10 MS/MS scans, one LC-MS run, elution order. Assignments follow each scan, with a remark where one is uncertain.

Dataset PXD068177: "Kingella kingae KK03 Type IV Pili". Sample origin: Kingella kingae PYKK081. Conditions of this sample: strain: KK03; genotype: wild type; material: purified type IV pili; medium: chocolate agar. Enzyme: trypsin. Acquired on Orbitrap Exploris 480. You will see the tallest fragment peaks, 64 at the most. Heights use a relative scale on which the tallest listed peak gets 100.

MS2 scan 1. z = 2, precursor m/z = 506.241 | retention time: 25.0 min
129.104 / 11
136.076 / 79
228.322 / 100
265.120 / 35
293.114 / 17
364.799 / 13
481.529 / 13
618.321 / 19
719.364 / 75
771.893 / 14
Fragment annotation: 618.32 [y5], 719.36 [y6 +T], 293.11 [b2 +YE], 265.12 [a2], 136.08 [immonium Y]
Peptide candidates:
#1 YETTENVR (prob. 90%)
Theoretical neutral mass: 1010.4669 Da; Explained intensity: 60%; Backbone bonds with an ion: 2 of 7; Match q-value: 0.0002; Protein's organism: Kingella kingae; Order not shown by the fragments: Y1-E2, T4-R8

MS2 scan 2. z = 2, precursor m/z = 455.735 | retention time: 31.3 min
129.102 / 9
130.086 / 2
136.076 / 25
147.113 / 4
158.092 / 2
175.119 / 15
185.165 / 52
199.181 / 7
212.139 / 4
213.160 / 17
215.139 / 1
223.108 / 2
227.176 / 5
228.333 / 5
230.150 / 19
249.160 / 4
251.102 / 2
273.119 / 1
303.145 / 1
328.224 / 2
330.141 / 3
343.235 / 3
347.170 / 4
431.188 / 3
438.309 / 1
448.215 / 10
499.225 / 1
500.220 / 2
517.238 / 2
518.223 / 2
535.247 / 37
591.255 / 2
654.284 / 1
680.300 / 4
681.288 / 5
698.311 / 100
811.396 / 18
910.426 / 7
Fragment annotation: 175.12 [y1 +R], 347.17 [y3 +GD], 448.22 [y4 +T], 535.25 [y5 +S], 698.31 [y6 +Y], 811.40 [y7 +L], 213.16 [b2 +VL], 158.09 [y1-NH3], 273.12 [y2-NH3], 330.14 [y3-NH3], 431.19 [y4-NH3], 517.24 [y5-H2O], 518.22 [y5-NH3], 680.30 [y6-H2O], 681.29 [y6-NH3], 185.17 [a2], 223.11 [int YS-CO], 251.10 [int YS], 136.08 [immonium Y]
Peptide candidates:
#1 VLYSTGDR (prob. 99%)
Theoretical neutral mass: 909.4556 Da; Explained intensity: 79%; Backbone bonds with an ion: 6 of 7; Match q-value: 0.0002; Protein's organism: Kingella kingae; Order not shown by the fragments: G6-D7

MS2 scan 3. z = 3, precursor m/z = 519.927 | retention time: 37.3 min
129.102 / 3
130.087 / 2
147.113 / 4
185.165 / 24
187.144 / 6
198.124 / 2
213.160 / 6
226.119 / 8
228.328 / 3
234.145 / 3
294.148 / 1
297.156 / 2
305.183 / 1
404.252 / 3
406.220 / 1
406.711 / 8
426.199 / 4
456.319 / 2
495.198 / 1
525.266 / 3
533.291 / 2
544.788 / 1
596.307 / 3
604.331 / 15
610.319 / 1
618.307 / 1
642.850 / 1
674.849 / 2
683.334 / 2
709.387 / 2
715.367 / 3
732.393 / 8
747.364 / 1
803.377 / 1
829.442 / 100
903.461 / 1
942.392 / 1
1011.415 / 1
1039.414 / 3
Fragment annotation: 147.11 [y1 +K], 610.32 [y5], 709.39 [y6 +V], 495.20 [b4], 129.10 [y1-H2O], 130.09 [y1-NH3], 297.16 [y5-NH3(2+)]
Peptide candidates:
#1 NHNEPGTVVYNSVK (prob. 90%)
Theoretical neutral mass: 1556.7583 Da; Explained intensity: 6%; Backbone bonds with an ion: 4 of 13; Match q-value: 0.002; Protein's organism: Kingella kingae; Order not shown by the fragments: N1-E4, P5-V8, Y10-V13

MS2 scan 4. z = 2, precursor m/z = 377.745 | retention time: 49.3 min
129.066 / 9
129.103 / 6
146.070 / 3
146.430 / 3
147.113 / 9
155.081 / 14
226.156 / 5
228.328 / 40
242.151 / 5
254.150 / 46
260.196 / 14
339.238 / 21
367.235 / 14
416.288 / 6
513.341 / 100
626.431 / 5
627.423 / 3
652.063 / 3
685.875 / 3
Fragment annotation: 147.11 [y1 +K], 260.20 [y2 +I], 416.29 [y4 +GV], 513.34 [y5 +P], 626.43 [y6 +I], 129.07 [b2 +GA], 242.15 [b3 +I], 129.10 [y1-H2O], 155.08 [int PG], 254.15 [int PGV], 367.24 [int IPGV]
Peptide candidates:
#1 GAIPGVIK (prob. 99%)
Theoretical neutral mass: 753.4749 Da; Explained intensity: 74%; Backbone bonds with an ion: 5 of 7; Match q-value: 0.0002; Protein's organism: Kingella kingae; Order not shown by the fragments: G1-A2, G5-V6

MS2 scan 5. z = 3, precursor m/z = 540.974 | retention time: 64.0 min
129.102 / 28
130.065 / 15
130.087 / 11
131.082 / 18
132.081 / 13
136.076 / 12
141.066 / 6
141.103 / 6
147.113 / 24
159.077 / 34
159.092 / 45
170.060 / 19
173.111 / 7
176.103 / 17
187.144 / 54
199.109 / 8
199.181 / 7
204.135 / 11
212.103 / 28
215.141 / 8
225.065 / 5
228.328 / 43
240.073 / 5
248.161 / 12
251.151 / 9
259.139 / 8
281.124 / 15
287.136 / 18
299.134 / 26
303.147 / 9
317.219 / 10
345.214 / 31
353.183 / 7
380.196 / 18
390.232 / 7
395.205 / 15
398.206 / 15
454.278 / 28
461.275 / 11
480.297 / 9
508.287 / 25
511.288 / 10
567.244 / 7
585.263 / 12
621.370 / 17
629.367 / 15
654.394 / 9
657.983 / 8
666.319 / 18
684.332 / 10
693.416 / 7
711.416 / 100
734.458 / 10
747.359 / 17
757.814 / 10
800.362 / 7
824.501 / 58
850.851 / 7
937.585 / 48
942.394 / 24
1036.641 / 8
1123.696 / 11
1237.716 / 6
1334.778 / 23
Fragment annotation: 147.11 [y1 +K], 204.14 [y2 +G], 317.22 [y3 +I], 454.28 [y4 +H], 654.39 [y6 +TV], 711.42 [y7 +G], 824.50 [y8 +I], 937.59 [y9 +L], 1334.78 [y13], 159.08 [b2 +TG], 287.14 [b3 +Q], 585.26 [b6 +PNS], 684.33 [b7 +V], 129.10 [y1-H2O], 130.09 [y1-NH3], 141.07 [b2-H2O], 666.32 [b7-H2O], 131.08 [a2], 259.14 [a3], 212.10 [int PN], 251.15 [int HI], 281.12 [int PNS-H2O], 299.13 [int PNS], 395.21 [int GTVH], 398.21 [int PNSV], 511.29 [int PNSVL]
Peptide candidates:
#1 TGQPNSVLIGTVHIGK (prob. 99%)
Theoretical neutral mass: 1619.8995 Da; Explained intensity: 52%; Backbone bonds with an ion: 11 of 15; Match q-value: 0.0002; Protein's organism: Kingella kingae; Order not shown by the fragments: T1-G2, P4-S6, T11-V12

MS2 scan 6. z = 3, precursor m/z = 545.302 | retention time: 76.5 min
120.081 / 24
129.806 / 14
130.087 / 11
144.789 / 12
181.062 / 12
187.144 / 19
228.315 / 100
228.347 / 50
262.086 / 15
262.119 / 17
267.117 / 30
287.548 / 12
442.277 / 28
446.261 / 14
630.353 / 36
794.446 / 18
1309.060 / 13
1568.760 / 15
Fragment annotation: 442.28 [y4], 630.35 [y6 +ST], 262.12 [b2 +FN], 120.08 [immonium F]
Peptide candidates:
#1 FNTLVLTSQSTPGIR (prob. 60%)

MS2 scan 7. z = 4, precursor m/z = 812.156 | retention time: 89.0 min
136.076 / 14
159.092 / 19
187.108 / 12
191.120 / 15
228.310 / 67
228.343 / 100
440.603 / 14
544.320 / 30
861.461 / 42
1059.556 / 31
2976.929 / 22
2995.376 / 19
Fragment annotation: 544.32 [y5], 861.46 [y8 +SMV], 1059.56 [y10 +PT], 187.11 [b2 +VS]
Peptide candidates:
#1 VSAFEAPAVSNGTPQNFAVANNPTSMVAALNR (prob. 60%)

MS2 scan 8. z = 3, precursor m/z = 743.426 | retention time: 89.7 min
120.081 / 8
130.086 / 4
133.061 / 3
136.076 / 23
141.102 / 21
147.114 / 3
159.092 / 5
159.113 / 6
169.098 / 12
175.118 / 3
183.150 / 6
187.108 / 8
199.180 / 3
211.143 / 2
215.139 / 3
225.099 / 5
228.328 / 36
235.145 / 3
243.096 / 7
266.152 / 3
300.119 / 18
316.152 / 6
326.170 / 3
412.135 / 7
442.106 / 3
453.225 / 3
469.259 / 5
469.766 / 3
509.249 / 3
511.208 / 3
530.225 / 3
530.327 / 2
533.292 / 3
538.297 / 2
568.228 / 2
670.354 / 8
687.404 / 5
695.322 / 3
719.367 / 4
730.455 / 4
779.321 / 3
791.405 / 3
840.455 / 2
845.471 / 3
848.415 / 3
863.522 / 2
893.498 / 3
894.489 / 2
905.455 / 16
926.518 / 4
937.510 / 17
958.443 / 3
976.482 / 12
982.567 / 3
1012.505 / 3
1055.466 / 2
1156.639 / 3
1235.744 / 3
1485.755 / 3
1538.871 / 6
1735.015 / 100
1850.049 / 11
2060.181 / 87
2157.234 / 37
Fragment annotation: 175.12 [y1 +R], 730.46 [y6], 845.47 [y7 +D], 1156.64 [y10 +PVD], 1538.87 [y13 +LLR], 1735.02 [y15 +PV], 1850.05 [y16 +D], 2060.18 [y18 +PI], 2157.23 [y19 +P], 169.10 [b2 +AP], 266.15 [b3 +P], 141.10 [a2], 183.15 [int PI-CO], 211.14 [int PI], 215.14 [int LT], 326.17 [int PID]
Peptide candidates:
#1 APPIDPVLLRPVDDLELTVR (prob. 99%)
Theoretical neutral mass: 2227.2576 Da; Explained intensity: 52%; Backbone bonds with an ion: 10 of 19; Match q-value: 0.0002; Protein's organism: Kingella kingae; Order not shown by the fragments: P6-V7, L8-R10, P11-D13, L15-V19

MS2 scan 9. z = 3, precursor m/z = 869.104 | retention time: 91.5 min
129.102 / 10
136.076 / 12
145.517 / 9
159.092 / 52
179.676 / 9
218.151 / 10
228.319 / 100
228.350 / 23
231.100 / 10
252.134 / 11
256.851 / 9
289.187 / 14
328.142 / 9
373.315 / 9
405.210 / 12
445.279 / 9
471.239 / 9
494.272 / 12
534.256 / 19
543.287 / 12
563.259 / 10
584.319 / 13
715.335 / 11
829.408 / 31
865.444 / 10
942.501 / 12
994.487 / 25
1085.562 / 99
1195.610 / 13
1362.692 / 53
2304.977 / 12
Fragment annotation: 494.27 [y4], 865.44 [y7 +ELE], 994.49 [y8 +E], 1362.69 [y12], 471.24 [b4], 584.32 [b5 +L], 829.41 [b7 +MN], 942.50 [b8 +I], 136.08 [immonium Y]
Peptide candidates:
#1 AHYVLMNIEATPATVEELETAFR (prob. 90%)
Theoretical neutral mass: 2604.2894 Da; Explained intensity: 27%; Backbone bonds with an ion: 8 of 22; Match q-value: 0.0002; Protein's organism: Kingella kingae; Order not shown by the fragments: A1-V4, M6-N7, E9-T11, P12-V15, E17-E19, T20-R23

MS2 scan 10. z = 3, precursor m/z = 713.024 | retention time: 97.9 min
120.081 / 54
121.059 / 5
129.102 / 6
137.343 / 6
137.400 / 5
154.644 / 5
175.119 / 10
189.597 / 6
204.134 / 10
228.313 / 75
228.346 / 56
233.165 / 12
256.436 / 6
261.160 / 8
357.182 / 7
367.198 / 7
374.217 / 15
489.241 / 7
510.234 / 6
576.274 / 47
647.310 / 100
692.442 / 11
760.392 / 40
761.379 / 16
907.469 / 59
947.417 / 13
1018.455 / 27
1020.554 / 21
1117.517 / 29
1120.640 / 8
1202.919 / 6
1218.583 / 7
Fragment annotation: 175.12 [y1 +R], 374.22 [y3 +QA], 489.24 [y4 +D], 576.27 [y5 +S], 647.31 [y6 +A], 760.39 [y7 +L], 907.47 [y8 +F], 1020.55 [y9 +L], 947.42 [b9], 1018.46 [b10 +A], 1117.52 [b11 +V], 357.18 [y3-NH3], 233.17 [int LF-CO], 261.16 [int LF], 120.08 [immonium F]
Peptide candidates:
#1 FGEAQDIADAVLFLASDQAR (prob. 99%)
Theoretical neutral mass: 2136.0487 Da; Explained intensity: 65%; Backbone bonds with an ion: 10 of 19; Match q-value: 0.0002; Protein's organism: Kingella kingae; Order not shown by the fragments: F1-D9, Q18-A19